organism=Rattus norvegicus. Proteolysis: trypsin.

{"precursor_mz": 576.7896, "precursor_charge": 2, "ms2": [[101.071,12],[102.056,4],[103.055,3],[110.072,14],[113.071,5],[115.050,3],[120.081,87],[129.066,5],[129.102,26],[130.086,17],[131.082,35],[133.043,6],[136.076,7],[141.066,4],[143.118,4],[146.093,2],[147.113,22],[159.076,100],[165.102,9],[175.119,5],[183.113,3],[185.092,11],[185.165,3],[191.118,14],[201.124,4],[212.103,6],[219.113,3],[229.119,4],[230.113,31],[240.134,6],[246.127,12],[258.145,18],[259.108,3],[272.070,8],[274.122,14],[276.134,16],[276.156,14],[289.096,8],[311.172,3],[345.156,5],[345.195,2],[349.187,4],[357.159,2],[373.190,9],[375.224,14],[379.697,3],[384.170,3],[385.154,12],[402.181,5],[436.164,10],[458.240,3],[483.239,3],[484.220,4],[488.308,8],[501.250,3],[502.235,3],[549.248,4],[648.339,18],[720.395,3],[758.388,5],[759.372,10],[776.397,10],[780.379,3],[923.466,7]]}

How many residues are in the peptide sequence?
A total of 10 residues.

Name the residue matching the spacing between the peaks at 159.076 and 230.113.
The gap comes to 71.037. The residue that fits is alanine (A), residue mass 71.037.

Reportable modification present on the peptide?
Yes, this peptide carries carbamidomethylation on C6.

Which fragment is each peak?
imm Q at 101.071, imm E at 102.056, imm F at 120.081, GA internal at 129.066, y1-H2O at 129.102, y1-NH3 at 130.086, a2 at 131.082, imm C(cam) at 133.043, b2-H2O at 141.066, y1 at 147.113, b2 at 159.076, AF-CO internal at 191.118, VE-CO internal at 201.124, b3-H2O at 212.103, AF internal at 219.113, VE internal at 229.119, b3 at 230.113, C[+57.0215]L-CO internal at 246.127, y2-H2O at 258.145, C[+57.0215]L internal at 274.122, FQ internal at 276.134, y2 at 276.156, QC[+57.0215] internal at 289.096, C[+57.0215]LV internal at 373.190, y3 at 375.224, y6-H2O++ at 379.697, QC[+57.0215]L internal at 402.181, FQC[+57.0215] internal at 436.164, y4 at 488.308, QC[+57.0215]LV internal at 501.250, C[+57.0215]LVE internal at 502.235, FQC[+57.0215]L internal at 549.248, y5 at 648.339, y6-H2O at 758.388, y6-NH3 at 759.372, y6 at 776.397, y7 at 923.466

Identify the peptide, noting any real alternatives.
#1 TGAFQC[+57.0215]LVEK, 0.99

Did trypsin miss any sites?
No, none.